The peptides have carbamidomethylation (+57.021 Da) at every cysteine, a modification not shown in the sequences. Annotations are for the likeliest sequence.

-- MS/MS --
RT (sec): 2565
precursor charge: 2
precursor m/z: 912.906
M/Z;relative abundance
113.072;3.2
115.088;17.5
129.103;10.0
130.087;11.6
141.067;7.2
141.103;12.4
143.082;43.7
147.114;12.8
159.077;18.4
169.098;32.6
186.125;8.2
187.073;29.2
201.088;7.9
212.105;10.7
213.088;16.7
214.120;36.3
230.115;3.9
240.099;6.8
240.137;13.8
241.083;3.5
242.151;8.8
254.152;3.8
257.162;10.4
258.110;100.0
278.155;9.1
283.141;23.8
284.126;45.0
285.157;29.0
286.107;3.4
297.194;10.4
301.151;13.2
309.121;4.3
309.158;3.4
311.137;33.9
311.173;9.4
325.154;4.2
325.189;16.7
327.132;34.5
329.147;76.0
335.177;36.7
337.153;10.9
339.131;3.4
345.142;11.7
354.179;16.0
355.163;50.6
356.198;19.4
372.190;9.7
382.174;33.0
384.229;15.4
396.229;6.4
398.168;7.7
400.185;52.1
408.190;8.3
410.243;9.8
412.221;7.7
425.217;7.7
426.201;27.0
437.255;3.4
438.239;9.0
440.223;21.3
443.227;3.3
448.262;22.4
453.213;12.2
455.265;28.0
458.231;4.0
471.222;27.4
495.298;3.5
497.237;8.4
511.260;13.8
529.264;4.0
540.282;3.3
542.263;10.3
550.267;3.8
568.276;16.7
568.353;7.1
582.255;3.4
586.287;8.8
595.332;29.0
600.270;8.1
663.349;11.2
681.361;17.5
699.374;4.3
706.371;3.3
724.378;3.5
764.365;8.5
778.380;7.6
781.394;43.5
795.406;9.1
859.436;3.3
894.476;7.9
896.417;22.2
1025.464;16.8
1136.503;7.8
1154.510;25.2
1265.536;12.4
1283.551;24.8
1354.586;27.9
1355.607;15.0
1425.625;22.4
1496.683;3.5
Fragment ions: a2 115.088 | y1-H2O 129.103 | y1-NH3 130.087 | b2 143.082 | y1 147.114 | internal AD-CO 159.077 | internal AD 187.073 | internal AE 201.088 | internal AAA 214.120 | a3 230.115 | b3-H2O 240.099 | b3 258.110 | y2 278.155 | internal AAAA 285.157 | a4 301.151 | b4-H2O 311.137 | b4 329.147 | y3 335.177 | a5 372.190 | b5-H2O 382.174 | b5 400.185 | a6 443.227 | y4 448.262 | b6-H2O 453.213 | b6 471.222 | b7 542.263 | y5 595.332 | y6-H2O 706.371 | y6 724.378 | y7-NH3 764.365 | y7 781.394 | y8 896.417 | y9 1025.464 | y10-H2O 1136.503 | y10 1154.510 | y11-H2O 1265.536 | y11 1283.551 | y12 1354.586 | y13 1425.625 | y14 1496.683
Match: AADAAAAEEEDGEFLGMK
ID confidence: 99%
Modifications: none; Chemical formula: C76H117N19O31S; Bonds covered: 16 of 17; Protein match: Protein YIPF3 (YIPF3, Q9GZM5); Position in protein: 66-83; Species: Homo sapiens

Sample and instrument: Sample organism: Homo sapiens. Dissociation method: HCD.